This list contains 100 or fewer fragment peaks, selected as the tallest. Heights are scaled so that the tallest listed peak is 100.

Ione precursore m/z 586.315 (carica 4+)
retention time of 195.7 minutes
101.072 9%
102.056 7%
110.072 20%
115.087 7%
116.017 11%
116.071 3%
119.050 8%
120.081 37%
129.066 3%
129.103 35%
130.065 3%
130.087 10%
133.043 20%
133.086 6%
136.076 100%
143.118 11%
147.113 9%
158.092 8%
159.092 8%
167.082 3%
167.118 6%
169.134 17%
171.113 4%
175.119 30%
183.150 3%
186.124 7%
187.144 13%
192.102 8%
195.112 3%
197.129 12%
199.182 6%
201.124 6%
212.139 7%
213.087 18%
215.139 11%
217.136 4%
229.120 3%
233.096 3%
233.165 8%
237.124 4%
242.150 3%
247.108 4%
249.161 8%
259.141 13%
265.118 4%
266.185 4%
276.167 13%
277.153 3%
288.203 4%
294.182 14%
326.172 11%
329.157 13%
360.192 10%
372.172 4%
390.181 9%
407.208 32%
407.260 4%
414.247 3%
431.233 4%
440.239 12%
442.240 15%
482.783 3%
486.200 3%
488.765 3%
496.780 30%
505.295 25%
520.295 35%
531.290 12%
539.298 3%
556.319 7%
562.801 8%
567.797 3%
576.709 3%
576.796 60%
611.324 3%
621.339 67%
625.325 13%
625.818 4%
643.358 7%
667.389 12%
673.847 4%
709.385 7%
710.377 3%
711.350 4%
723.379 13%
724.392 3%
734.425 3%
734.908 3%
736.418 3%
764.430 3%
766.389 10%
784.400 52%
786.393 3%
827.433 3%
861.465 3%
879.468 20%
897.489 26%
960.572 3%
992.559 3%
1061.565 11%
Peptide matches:
- GDRLPKPDLC[+57.0215]PPVLYTLMTR (very high)
PTMs: carbamidomethylation on C10 | Elemental formula: C104H172N28O29S2 | Monoisotopic mass: 2341.2286 Da | Intensity explained: 67% | Protein's organism: Homo sapiens | Measured neutral mass: 2341.231 Da | Order taken from the database: G1-R3
Matched peaks:
136.076  imm Y
621.339  y5
576.796  b10++
784.400  y6
520.295  y4
407.208  y3
175.119  y1
496.780  b9++
897.489  y7
133.043  imm C(cam)
879.468  b8
213.087  internal-PD
169.134  internal-PV-CO
442.240  b4
294.182  internal-PPV
723.379  b13++
276.167  y2
187.144  internal-TL-CO
329.157  b3
259.141  y2-NH3
625.325  b11++
667.389  b6
440.239  b8++
197.129  internal-PV
326.172  internal-PDL
215.139  internal-TL
766.389  y6-H2O
390.181  y3-NH3
158.092  y1-NH3
249.161  internal-LY-CO
201.124  internal-DL-CO
167.118  internal-PP-CO
673.847  b12++
265.118  internal-YT
247.108  internal-YT-H2O
237.124  internal-YT-CO
431.233  b8-H2O++
711.350  internal-PKPDLC[+57.0215]
233.096  internal-MT
486.200  internal-PDLC[+57.0215]
195.112  internal-PP
992.559  b9
539.298  b5
764.430  b7
414.247  a4
861.465  b15++
229.120  internal-DL
277.153  internal-LY
567.797  b10-H2O++

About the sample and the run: This sample is of Homo sapiens origin. Sample details: material: peripheral blood mononuclear cells; treatment: inflammatory stimulation; extract: cytoplasmic protein fraction; method: Q Exactive, shotgun LC-MS/MS. Enzyme: trypsin. Fragmentation was carried out by HCD.